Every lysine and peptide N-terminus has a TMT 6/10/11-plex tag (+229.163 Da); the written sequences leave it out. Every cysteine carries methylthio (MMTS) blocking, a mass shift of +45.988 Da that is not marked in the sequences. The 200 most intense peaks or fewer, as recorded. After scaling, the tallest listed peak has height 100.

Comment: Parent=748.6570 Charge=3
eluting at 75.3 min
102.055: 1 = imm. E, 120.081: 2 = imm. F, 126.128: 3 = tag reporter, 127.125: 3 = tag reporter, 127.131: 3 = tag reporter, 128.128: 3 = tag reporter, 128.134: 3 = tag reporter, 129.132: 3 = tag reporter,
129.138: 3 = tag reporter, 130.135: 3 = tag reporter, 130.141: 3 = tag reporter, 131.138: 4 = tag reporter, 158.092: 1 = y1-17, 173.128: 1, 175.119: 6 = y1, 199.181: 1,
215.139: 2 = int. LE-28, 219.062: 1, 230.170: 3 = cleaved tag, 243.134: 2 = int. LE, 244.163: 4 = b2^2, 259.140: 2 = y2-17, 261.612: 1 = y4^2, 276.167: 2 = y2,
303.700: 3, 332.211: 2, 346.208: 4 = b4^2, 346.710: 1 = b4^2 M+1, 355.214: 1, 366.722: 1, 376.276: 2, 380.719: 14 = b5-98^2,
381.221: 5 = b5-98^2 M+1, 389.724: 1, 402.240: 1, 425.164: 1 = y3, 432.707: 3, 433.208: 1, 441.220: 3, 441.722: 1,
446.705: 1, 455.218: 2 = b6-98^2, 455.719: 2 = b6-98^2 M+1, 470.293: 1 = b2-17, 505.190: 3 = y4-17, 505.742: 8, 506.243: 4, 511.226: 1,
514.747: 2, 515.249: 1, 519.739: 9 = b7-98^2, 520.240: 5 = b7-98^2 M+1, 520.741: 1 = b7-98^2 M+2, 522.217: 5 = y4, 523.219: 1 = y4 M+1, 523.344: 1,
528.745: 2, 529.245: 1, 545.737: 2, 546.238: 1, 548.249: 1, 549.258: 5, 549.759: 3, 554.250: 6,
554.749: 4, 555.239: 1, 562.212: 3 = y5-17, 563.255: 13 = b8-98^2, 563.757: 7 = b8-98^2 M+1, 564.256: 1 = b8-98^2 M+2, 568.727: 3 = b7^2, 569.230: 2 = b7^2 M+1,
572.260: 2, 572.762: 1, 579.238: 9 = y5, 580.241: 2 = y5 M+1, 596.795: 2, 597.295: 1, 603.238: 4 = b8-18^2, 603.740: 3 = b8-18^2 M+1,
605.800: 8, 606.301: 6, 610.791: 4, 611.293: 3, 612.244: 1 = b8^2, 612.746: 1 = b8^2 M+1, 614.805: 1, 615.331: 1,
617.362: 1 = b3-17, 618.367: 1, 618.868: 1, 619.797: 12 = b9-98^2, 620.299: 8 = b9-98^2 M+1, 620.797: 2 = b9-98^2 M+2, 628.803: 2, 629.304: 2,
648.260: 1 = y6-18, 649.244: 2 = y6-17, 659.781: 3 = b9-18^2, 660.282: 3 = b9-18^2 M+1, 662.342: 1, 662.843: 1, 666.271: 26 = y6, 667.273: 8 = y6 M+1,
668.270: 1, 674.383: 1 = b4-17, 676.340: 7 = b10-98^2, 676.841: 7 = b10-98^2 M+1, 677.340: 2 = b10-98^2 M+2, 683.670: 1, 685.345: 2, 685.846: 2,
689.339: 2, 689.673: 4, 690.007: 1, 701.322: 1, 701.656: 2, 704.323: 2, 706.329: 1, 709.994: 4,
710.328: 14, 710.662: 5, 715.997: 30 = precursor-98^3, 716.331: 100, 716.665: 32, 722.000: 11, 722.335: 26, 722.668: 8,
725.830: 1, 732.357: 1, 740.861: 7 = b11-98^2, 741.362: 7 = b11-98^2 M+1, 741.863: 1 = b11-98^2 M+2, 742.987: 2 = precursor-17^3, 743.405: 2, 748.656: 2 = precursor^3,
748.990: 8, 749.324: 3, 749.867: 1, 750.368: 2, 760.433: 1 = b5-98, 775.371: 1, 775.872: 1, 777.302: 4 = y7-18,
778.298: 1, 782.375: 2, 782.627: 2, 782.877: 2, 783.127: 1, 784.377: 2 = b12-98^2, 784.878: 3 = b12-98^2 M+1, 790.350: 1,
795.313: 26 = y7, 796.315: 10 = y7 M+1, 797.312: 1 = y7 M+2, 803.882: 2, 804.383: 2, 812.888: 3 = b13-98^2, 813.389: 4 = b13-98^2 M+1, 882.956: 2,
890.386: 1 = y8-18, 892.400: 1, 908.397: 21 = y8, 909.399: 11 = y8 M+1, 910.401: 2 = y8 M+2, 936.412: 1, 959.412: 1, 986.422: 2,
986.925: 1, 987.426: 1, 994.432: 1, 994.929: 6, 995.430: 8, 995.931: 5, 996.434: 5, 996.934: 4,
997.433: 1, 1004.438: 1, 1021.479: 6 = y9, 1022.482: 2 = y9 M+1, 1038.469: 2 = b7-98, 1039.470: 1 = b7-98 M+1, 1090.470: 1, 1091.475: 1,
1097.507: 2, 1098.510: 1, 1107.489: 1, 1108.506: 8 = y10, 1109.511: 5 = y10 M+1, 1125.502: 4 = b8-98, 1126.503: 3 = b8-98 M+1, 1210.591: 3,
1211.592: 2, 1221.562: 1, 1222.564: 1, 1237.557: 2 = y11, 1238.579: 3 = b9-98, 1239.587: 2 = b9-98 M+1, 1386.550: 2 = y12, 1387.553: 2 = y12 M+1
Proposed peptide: TRFGS(ph)CESLLESGPCTR - 99%
Formula: C85[13C]4H148N24[15N]O32PS4
Monoisotopic mass: 2242.9447 Da
Precursor error: +2.0 ppm
Share of listed intensity explained: 50%
Cleavages seen: 14 of 16
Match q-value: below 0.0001
From protein: Myosin XVIIIb (Myo18b, E9PV66)
Position in protein: 2389-2405
Order not fixed by the main ion series: T1-R2, F3-G4

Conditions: Sample from Mus musculus. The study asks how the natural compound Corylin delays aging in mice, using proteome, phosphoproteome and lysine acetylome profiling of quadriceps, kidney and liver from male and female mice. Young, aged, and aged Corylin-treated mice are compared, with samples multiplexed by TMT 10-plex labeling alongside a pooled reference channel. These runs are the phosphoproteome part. Sample details: strain: C57BL/6J; material: quadriceps muscle; extract: TiO2 phosphopeptide enrichment (acetyl-lysine flow-through); sex: male; mixed groups: young, aged, aged + Corylin, pooled reference. Enzymatic digestion was performed using trypsin. For these measurements the instrument was Orbitrap Fusion Lumos.